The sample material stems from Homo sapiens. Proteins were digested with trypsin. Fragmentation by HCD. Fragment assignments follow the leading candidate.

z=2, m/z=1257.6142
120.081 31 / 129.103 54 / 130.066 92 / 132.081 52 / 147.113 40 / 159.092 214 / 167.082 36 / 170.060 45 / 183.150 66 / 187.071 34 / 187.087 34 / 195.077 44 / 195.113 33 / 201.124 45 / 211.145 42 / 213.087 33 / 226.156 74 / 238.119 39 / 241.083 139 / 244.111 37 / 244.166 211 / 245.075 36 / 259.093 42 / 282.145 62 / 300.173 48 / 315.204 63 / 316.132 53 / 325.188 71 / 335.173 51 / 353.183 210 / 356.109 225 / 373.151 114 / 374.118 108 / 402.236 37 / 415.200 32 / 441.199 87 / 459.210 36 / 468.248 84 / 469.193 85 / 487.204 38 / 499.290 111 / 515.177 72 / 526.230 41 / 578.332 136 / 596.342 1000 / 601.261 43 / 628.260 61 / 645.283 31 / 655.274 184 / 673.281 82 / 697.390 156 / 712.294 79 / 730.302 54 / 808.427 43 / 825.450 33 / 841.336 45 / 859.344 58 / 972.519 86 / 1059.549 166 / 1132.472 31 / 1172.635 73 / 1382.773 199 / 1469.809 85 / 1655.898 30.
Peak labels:
imm(F)	120.081
y1-18	129.103
y1	147.113
imm(W)	159.092
int. PI-28	183.150
int. GE	187.071
int. PP	195.113
int. LS	201.124
int. PI	211.145
y2-18	226.156
b2-18	241.083
int. WG	244.111
y2	244.166
b2	259.093
int. PPS	282.145
int. LW	300.173
y3	315.204
int. EW	316.132
int. PPSA	353.183
b3-18	356.109
int. WGE	373.151
b3	374.118
y4	402.236
int. DLW	415.200
a4	459.210
b4-18	469.193
b4	487.204
y5	499.290
y6-18	578.332
y6	596.342
b5-18	655.274
b5	673.281
y7	697.390
b6-18	712.294
b6	730.302
y8-17	808.427
y8	825.450
b7-18	841.336
b7	859.344
y9	972.519
y10	1059.549
b9	1132.472
y11	1172.635
y13	1382.773
y14	1469.809
y15	1655.898
Proposed sequence: EEDLWGEWSPILSFQTPPSAPK
Confidence: firm
Modifications: none; Monoisotopic mass: 2513.2115 Da; Mass error: +1.0 ppm; Cleavages seen: 19 of 21; From protein: Interleukin-27 receptor subunit alpha (IL27RA, Q6UWB1); Order not fixed by the main ion series: P10-I11